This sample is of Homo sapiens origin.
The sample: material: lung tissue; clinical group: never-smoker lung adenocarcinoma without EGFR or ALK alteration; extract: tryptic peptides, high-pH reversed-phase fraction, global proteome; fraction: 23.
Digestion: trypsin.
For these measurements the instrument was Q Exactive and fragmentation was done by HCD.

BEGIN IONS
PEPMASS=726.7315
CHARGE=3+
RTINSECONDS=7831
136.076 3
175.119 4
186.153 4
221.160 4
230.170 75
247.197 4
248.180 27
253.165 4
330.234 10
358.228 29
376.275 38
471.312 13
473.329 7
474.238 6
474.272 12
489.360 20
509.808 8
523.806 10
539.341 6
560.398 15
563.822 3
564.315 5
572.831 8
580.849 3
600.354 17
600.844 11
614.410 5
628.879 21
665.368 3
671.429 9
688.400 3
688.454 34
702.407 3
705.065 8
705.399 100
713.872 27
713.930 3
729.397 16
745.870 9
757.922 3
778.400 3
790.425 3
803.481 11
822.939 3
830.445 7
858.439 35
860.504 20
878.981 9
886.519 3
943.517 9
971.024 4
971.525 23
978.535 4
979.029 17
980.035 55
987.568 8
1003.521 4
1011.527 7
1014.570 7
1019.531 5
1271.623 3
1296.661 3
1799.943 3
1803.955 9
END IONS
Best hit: (+229.16)-QLEEELRTM(+15.99)DQALK(+229.16)
Confidence: confident, 99%
Molecular formula: C87[13C]8H162N22[15N]2O31S | Theoretical neutral mass: 2177.1768 Da | Matched intensity: 57% | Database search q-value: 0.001 | Residues whose order the peaks leave open: T8-M9
Fragment annotation:
prec-CH4SO+++ 705.40
whole tag 230.17
y1 376.28
b5 858.44
y4 688.45
b1 358.23
b6 971.53
y2 489.36
b3 600.35
b4 729.40
y3 560.40
b2 471.31
y5 803.48
a1 330.23
b10++ 745.87
y4-NH3 671.43
y7-CH4SO 987.57
a5 830.45
b7++ 564.32
y6-CH4SO 886.52